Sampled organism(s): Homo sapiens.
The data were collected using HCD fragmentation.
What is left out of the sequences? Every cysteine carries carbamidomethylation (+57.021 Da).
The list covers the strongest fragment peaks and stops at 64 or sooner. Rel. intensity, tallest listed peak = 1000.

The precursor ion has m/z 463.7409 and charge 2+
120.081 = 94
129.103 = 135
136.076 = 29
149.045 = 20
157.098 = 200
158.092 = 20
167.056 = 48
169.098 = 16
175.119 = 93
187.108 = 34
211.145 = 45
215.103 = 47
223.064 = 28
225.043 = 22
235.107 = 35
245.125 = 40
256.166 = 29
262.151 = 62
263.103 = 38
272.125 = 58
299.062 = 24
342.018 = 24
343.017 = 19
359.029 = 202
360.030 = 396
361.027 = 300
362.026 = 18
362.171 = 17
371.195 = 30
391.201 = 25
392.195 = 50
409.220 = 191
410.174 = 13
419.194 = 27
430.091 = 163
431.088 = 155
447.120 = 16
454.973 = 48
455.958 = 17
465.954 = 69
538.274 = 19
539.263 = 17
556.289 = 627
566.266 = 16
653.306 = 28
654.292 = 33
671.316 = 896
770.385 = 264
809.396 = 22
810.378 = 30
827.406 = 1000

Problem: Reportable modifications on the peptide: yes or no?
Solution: None to report.

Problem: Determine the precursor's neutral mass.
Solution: In daltons, 925.467, from (m/z − 1.00728) × 2.

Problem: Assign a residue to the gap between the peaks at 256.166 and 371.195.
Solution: The two peaks differ by 115.029; this matches aspartate (D), residue mass 115.027.

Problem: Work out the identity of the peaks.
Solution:
* 175.119 = y1+
* 262.151 = y2+
* 409.220 = y3+
* 556.289 = y4+
* 671.316 = y5+
* 770.385 = y6+
* 827.406 = y7+
* 157.098 = b2+
* 256.166 = b3+
* 371.195 = b4+
* 158.092 = y1-NH3+
* 245.125 = y2-NH3+
* 392.195 = y3-NH3+
* 538.274 = y4-H2O+
* 539.263 = y4-NH3+
* 653.306 = y5-H2O+
* 654.292 = y5-NH3+
* 809.396 = y7-H2O+
* 810.378 = y7-NH3+
* 129.103 = a2+
* 187.108 = int VD-CO
* 215.103 = int VD
* 235.107 = int FS
* 263.103 = int DF
* 272.125 = int GVD
* 362.171 = int VDF
* 410.174 = int DFF
* 419.194 = int GVDF
* 120.081 = immonium F

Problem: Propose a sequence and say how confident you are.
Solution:
- VGVDFFSR, secure

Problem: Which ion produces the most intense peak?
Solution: The ion at m/z 827.406 is y7+, corresponding to the last 7 residues (GVDFFSR), charge 1+.